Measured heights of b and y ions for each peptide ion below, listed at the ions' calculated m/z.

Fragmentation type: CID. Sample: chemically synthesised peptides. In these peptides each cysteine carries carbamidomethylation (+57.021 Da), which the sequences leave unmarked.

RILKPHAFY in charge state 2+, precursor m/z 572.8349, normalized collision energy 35
```
182.081|2 y1
256.189|1 b4^2
269.126|1 y4^2
270.192|1 b2
304.716|1 b5^2
329.150|4 y2
373.245|22 b6^2
383.277|6 b3
400.187|9 y3
408.764|59 b7^2
482.298|100 b8^2
511.371|30 b4
537.246|2 y4
608.424|1 b5
634.298|16 y5
745.483|13 b6
762.393|2 y6
816.520|6 b7
875.477|1 y7
963.589|2 b8
988.561|2 y8
```

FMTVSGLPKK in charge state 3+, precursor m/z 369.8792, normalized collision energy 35
```
138.108|1 y2^2
147.113|1 y1
186.634|2 y3^2
243.176|1 y4^2
271.687|1 y5^2
275.208|1 y2
279.116|13 b2
315.203|3 y6^2
372.261|2 y3
380.164|1 b3
415.261|100 y8^2
479.232|1 b4
480.781|21 y9^2
481.262|21 b9^2
485.345|1 y4
542.366|2 y5
566.264|1 b5
623.286|2 b6
629.398|13 y6
728.466|1 y7
736.370|1 b7
829.514|1 y8
```

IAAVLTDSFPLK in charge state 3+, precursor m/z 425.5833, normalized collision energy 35
```
147.113|10 y1
179.128|4 y3^2
185.128|69 b2
256.166|14 b3
260.197|6 y2
296.179|12 y5^2
353.692|20 y6^2
355.234|78 b4
357.250|37 y3
404.216|37 y7^2
460.758|6 y8^2
468.318|100 b5
504.318|12 y4
510.292|8 y9^2
545.811|36 y10^2
569.366|8 b6
581.329|19 y11^2
591.350|14 y5
684.393|2 b7
706.377|35 y6
771.425|4 b8
807.425|7 y7
918.493|1 b9
920.509|2 y8
1015.546|1 b10
```